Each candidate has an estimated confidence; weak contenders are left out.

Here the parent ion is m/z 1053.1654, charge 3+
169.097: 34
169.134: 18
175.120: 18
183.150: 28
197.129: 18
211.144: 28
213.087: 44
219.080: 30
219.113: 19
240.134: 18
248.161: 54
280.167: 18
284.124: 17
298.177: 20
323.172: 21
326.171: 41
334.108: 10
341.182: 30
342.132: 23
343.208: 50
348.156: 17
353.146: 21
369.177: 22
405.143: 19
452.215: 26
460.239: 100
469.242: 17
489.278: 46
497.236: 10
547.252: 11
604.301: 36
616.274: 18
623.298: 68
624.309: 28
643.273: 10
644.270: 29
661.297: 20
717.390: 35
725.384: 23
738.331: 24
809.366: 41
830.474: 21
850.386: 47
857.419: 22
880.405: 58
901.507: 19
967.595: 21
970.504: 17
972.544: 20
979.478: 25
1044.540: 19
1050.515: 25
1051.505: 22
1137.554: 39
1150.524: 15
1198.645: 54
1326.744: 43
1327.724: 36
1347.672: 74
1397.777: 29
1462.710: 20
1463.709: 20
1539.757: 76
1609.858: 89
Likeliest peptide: FAEAGANPVITMGFAM(+15.99)ADPLSAVAADYPDTK (55%) or FAEAGANPVITM(+15.99)GFAMADPLSAVAADYPDTK (45%)
The fragments leave the site open.
Source protein: Sugar ABC transporter, periplasmic sugar-binding protein (SPO0379, Q5LXG2)
Taxon: Ruegeria pomeroyi
Marked peaks, assuming the first:
ion	m/z
b2	219.113
y2	248.161
int. PLS-H2O	280.167
int. ADP	284.124
int. PLS	298.177
int. DPL	326.171
int. M(+15.99)AD	334.108
b3	348.156
int. AM(+15.99)AD	405.143
y4	460.239
b6	547.252
y5	623.298
b7-H2O	643.273
b7-NH3	644.270
b7	661.297
y6	738.331
y7	809.366
b9	857.419
y8	880.405
b10	970.504
y9	979.478
y10	1050.515
y11	1137.554
y13	1347.672
y14	1462.710
y14 iso1	1463.709

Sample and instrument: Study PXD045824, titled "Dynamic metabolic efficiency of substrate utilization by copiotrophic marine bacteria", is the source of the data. Organisms in this study: Alteromonas macleodii and Ruegeria pomeroyi DSS-3. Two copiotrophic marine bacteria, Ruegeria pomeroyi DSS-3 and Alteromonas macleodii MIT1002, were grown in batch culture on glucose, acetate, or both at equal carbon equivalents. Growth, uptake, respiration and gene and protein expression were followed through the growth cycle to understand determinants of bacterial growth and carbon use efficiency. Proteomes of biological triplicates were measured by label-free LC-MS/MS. Conditions of this sample: strain: DSS-3; material: cells; medium: acetate. The peptides come from proteins digested with trypsin. Instrument for these spectra: Orbitrap Fusion.